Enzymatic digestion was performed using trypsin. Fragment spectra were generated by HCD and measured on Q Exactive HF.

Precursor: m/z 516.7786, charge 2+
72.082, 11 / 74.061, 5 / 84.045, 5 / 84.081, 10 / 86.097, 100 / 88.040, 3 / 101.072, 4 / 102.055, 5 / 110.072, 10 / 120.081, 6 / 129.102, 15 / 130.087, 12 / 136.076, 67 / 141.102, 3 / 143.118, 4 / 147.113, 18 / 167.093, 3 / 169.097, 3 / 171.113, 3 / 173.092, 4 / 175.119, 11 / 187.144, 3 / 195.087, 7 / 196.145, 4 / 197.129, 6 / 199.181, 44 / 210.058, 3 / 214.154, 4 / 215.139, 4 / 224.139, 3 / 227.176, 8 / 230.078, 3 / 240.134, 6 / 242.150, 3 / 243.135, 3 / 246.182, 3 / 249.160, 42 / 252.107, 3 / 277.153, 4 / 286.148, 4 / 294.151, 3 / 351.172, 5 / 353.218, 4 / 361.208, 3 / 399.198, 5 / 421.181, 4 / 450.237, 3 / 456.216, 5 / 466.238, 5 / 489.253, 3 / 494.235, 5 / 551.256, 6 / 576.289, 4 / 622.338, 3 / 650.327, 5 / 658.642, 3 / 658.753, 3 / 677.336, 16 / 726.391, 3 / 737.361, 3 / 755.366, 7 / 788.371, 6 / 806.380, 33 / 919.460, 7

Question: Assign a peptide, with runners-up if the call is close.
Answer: IIETSWQR
P(correct): 99%

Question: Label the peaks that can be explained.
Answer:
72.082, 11 [?] / 74.061, 5 [imm T] / 84.045, 5 [imm E-H2O] / 84.081, 10 [?] / 86.097, 100 [imm L/I] / 88.040, 3 [?] / 101.072, 4 [imm Q] / 102.055, 5 [imm E] / 110.072, 10 [?] / 120.081, 6 [?] / 129.102, 15 [?] / 130.087, 12 [?] / 136.076, 67 [?] / 141.102, 3 [?] / 143.118, 4 [?] / 147.113, 18 [?] / 167.093, 3 [?] / 169.097, 3 [?] / 171.113, 3 [?] / 173.092, 4 [?] / 175.119, 11 [y1] / 187.144, 3 [?] / 195.087, 7 [?] / 196.145, 4 [?] / 197.129, 6 [?] / 199.181, 44 [a2] / 210.058, 3 [?] / 214.154, 4 [?] / 215.139, 4 [?] / 224.139, 3 [?] / 227.176, 8 [b2] / 230.078, 3 [?] / 240.134, 6 [?] / 242.150, 3 [?] / 243.135, 3 [?] / 246.182, 3 [?] / 249.160, 42 [?] / 252.107, 3 [?] / 277.153, 4 [?] / 286.148, 4 [y2-NH3] / 294.151, 3 [?] / 351.172, 5 [?] / 353.218, 4 [?] / 361.208, 3 [?] / 399.198, 5 [?] / 421.181, 4 [?] / 450.237, 3 [?] / 456.216, 5 [?] / 466.238, 5 [?] / 489.253, 3 [y3] / 494.235, 5 [?] / 551.256, 6 [?] / 576.289, 4 [y4] / 622.338, 3 [?] / 650.327, 5 [?] / 658.642, 3 [?] / 658.753, 3 [?] / 677.336, 16 [y5] / 726.391, 3 [?] / 737.361, 3 [?] / 755.366, 7 [?] / 788.371, 6 [y6-H2O] / 806.380, 33 [y6] / 919.460, 7 [y7]

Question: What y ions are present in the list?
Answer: y1, y3, y4, y5, y6 and y7.

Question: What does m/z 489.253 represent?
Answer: m/z 489.253 is due to y3, that is, the last 3 residues (WQR), charge 1+.

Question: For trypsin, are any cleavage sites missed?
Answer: Zero missed sites.

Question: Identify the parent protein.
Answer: Basement membrane proteoglycan (unc-52, Q06561, Caenorhabditis elegans), residues 856 to 863.